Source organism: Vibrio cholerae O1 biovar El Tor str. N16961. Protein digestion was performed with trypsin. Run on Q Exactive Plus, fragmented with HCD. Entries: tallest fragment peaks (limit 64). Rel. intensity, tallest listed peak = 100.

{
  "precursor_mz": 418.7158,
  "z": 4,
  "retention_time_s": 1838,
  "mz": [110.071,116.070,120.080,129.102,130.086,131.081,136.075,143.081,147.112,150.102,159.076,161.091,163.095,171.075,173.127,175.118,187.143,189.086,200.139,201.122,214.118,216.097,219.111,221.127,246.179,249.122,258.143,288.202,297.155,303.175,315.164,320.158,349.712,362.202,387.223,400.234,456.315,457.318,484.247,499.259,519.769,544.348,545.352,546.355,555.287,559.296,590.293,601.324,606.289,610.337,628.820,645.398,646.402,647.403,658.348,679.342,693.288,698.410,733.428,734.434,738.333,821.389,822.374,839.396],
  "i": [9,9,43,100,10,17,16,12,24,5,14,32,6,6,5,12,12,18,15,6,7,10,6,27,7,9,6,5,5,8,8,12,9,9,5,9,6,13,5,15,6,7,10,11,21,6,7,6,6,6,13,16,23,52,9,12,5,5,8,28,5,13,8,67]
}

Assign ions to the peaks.
* 147.112 = y(1) +K
* 362.202 = y(3) +SQ
* 499.259 = y(4) +H
* 839.396 = y(7) +PQD
* 484.247 = y(8)++ +K
* 519.769 = y(9)++ +A
* 555.287 = y(10)++ +A
* 628.820 = y(11)++ +F
* 679.342 = y(12)++ +T
* 159.076 = b(2) +TG
* 216.097 = b(3) +G
* 315.164 = b(4) +V
* 129.102 = y(1)-H2O
* 130.086 = y(1)-NH3
* 258.143 = y(2)-NH3
* 821.389 = y(7)-H2O
* 822.374 = y(7)-NH3
* 297.155 = b(4)-H2O
* 131.081 = a(2)
* 214.118 = int GGV
* 320.158 = int TFA
* 693.288 = int PQDHSQ
* 110.071 = imm H
* 120.080 = imm F

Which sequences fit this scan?
1) TGGVTFAAKPQDHSQK (0.99)

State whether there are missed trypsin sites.
No missed sites.